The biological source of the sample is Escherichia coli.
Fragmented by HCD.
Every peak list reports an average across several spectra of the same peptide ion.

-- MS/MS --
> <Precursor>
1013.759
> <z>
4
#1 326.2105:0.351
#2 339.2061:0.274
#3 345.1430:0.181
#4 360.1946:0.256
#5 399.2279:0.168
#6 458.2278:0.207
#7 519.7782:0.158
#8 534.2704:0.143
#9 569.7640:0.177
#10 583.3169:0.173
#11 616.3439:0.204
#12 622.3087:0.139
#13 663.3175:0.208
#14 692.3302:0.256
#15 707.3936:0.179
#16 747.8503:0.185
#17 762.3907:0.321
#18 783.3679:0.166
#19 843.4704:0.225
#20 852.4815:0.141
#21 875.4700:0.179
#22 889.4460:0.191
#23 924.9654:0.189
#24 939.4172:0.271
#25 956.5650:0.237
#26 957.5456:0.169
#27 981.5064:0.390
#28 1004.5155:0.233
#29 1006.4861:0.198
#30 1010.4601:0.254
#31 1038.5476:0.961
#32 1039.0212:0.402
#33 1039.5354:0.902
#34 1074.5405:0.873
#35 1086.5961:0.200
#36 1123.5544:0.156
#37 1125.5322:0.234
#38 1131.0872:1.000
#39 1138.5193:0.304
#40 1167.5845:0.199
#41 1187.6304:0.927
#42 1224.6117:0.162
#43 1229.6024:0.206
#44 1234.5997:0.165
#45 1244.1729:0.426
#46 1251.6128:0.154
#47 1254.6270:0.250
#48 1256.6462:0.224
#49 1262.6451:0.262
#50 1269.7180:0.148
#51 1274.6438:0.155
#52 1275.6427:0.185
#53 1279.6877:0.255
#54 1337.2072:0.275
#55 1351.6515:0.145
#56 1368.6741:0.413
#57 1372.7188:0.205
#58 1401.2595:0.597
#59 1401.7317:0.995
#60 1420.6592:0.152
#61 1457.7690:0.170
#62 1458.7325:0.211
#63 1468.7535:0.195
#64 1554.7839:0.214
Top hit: WQHAVDMAAQLGADALILADLAMLEYAAERYPHIER
Match confidence: fairly high
Calculated mass: 4051.0084 Da
Explained intensity: 48%
Order not fixed by the main ion series: W1-V5, D6-A8, M23-R36
Peak labels: 569.7640 -> b10^2+; 622.3087 -> b5; 747.8503 -> b14^2+; 783.3679 -> b15^2+; 889.4460 -> y14^2+; 924.9654 -> y15^2+; 939.4172 -> b8; 981.5064 -> y16^2+; 1010.4601 -> b9; 1038.5476 -> y28^3+; 1039.0212 -> y17^2+; 1039.5354 -> y17^2+ isotope; 1074.5405 -> y18^2+; 1131.0872 -> y19^2+; 1138.5193 -> b10; 1187.6304 -> y20^2+; 1224.6117 -> y10-NH3; 1244.1729 -> y21^2+; 1251.6128 -> b11; 1279.6877 -> y22^2+; 1337.2072 -> y23^2+; 1372.7188 -> y24^2+; 1457.7690 -> y26^2+